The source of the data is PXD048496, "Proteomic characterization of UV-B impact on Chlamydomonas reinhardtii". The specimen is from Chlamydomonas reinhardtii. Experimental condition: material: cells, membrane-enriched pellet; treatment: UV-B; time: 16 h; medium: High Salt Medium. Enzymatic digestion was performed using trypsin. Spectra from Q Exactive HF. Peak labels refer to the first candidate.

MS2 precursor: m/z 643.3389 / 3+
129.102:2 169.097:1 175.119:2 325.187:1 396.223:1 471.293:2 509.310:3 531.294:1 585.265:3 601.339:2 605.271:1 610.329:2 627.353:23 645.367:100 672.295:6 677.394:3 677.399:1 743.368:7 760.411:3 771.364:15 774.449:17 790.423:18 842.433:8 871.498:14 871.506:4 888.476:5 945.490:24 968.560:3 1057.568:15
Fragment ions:
ion	m/z
y_1-H2O	129.102
b_5	585.265
b_6	672.295
a_7	743.368
y_6	760.411
b_7	771.364
y_7	888.476
y_8	945.490
First choice: (fo)-VREGDSVVIGQC(cam)RPLSK
Estimated confidence: 0.35
Precursor neutral mass: 1926.995 Da